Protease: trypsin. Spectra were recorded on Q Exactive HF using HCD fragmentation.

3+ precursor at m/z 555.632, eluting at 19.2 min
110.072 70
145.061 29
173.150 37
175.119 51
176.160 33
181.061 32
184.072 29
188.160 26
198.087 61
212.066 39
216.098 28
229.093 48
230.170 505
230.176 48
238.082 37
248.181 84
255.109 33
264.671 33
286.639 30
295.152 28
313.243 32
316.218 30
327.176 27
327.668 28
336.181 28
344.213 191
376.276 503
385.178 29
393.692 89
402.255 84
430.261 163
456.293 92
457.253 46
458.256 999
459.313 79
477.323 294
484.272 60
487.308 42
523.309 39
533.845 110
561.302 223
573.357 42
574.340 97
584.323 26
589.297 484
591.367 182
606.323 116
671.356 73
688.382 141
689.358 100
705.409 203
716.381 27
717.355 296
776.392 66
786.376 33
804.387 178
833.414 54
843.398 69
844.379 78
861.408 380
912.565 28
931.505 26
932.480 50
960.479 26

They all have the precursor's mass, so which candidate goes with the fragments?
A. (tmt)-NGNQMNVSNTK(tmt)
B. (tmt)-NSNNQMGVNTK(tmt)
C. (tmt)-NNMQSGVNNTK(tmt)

C

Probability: 0.99
Annotated peaks: {"145.061": "internal-SG", "198.087": "internal-QS-H2O", "216.098": "internal-QS", "229.093": "internal-NN", "230.170": "tag ion", "316.218": "a1", "344.213": "b1", "376.276": "y1", "430.261": "a2", "458.256": "b2", "459.313": "y2-H2O", "477.323": "y2", "561.302": "a3", "573.357": "y3-H2O", "574.340": "y3-NH3", "589.297": "b3", "591.367": "y3", "688.382": "y4-NH3", "689.358": "a4", "705.409": "y4", "717.355": "b4", "776.392": "a5", "786.376": "b5-H2O", "804.387": "b5", "833.414": "a6", "843.398": "b6-H2O", "844.379": "b6-NH3", "861.408": "b6", "931.505": "y7-NH3", "932.480": "a7", "960.479": "b7"}